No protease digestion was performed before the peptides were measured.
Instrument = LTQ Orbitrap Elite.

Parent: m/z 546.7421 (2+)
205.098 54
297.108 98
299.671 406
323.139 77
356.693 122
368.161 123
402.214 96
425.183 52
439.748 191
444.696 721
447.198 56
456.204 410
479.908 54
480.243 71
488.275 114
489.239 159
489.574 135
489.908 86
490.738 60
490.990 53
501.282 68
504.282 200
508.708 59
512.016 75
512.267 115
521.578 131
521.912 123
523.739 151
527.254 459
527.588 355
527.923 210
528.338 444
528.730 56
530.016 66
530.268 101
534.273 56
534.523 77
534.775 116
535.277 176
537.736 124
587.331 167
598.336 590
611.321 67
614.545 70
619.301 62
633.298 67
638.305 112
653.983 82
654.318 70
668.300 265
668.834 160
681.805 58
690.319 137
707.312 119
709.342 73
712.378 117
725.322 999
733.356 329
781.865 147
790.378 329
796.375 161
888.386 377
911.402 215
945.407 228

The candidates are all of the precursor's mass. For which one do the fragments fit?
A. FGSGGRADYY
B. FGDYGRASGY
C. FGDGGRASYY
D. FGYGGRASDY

The answer is D.

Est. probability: 0.99
What each peak is: y7 (725.322) | y8++ (444.696) | b9++ (456.204) | y8 (888.386) | y6 (668.300) | y9 (945.407) | b9 (911.402) | b8 (796.375) | prec-H2O++ (537.736) | b3 (368.161) | y7-H2O (707.312) | b6 (638.305) | y2 (297.108) | b7 (709.342) | b9-H2O++ (447.198) | b2 (205.098) | b4 (425.183)